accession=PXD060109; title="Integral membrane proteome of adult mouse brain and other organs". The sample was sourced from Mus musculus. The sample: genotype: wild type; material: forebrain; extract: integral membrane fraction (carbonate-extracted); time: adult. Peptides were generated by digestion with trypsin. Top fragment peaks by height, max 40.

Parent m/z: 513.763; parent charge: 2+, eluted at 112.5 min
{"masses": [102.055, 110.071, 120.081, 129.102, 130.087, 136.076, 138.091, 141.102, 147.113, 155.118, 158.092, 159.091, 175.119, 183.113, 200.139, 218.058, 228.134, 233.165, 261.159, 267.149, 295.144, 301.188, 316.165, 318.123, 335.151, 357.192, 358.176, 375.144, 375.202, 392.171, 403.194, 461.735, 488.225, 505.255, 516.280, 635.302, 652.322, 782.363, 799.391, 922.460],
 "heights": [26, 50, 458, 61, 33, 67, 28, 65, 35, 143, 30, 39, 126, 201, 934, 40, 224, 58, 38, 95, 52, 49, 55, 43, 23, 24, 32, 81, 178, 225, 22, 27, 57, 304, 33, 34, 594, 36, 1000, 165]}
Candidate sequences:
1) NLFFLGC(cam)R, 0.99
Modifications: carbamidomethylation on C7
Elemental formula: C47H71N13O11S
Monoisotopic mass: 1025.5117 Da
Backbone bonds with an ion: 6 of 7
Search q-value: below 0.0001
Observed mass: 1025.511 Da
Order not fixed by the main ion series: N1-L2
Annotated peaks:
mz,ion
175.119,y1
335.151,y2
392.171,y3
505.255,y4
652.322,y5
799.391,y6
228.134,b2
375.202,b3
158.092,y1-NH3
318.123,y2-NH3
375.144,y3-NH3
488.225,y4-NH3
635.302,y5-NH3
782.363,y6-NH3
357.192,b3-H2O
358.176,b3-NH3
200.139,a2
218.058,internal GC(cam)
233.165,internal LF-CO
261.159,internal LF
267.149,internal FF-CO
295.144,internal FF
120.081,imm(F)